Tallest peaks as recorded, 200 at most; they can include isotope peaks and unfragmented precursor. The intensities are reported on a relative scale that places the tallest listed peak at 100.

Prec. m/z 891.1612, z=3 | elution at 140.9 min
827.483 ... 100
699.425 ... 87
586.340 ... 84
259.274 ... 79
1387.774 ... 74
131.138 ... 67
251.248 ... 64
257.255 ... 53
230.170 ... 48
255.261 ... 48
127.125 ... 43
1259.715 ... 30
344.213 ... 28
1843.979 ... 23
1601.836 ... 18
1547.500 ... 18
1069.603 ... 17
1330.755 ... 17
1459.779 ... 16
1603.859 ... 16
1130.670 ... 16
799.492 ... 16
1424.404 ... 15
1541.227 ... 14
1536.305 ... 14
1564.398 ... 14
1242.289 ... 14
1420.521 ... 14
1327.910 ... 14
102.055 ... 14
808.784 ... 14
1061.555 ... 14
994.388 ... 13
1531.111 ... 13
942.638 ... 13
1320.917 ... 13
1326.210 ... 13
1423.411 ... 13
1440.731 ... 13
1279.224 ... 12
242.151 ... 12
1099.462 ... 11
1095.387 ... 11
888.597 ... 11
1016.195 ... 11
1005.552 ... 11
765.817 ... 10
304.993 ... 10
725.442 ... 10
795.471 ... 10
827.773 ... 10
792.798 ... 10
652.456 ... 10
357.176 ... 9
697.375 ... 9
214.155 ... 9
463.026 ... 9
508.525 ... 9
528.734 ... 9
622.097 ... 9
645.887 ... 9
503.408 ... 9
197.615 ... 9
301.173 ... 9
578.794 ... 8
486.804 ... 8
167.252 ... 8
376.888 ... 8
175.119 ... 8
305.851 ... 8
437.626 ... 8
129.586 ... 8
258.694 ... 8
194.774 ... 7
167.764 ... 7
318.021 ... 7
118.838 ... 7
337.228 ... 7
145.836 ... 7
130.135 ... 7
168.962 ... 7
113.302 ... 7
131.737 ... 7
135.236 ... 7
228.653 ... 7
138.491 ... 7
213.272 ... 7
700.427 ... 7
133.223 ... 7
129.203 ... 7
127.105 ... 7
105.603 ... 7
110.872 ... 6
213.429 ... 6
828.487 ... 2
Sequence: (+229.16)-NLEIQLENTGAENEELK(+229.16)LR [confident]
Mods: a TMT 6/10/11-plex tag on the N-terminus and a TMT 6/10/11-plex tag on K17; Error: +0.9 ppm; Bonds covered: 10 of 18; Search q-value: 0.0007; Observed mass: 2670.462 Da
Assignments:
102.055 imm E
127.125 reporter ion
130.135 reporter ion
131.138 reporter ion
175.119 y1
230.170 intact tag
344.213 b1
357.176 internal LEN
586.340 b3
699.425 b4
700.427 b4 M+1
799.492 a5
827.483 b5
828.487 b5 M+1
1069.603 b7
1130.670 y7
1259.715 y8
1330.755 y9
1387.774 y10

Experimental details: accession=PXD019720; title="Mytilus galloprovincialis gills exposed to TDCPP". Sample source (organism): Mytilus galloprovincialis. Sample details: run type: fraction series; material: gills; mixed conditions: control, solvent control (acetone) and TDCPP 10 µg/L at 7 and 28 days; extract: high pH reversed-phase peptide fraction; fraction: fraction 8. The protease here was trypsin. MS used: LTQ Orbitrap Elite.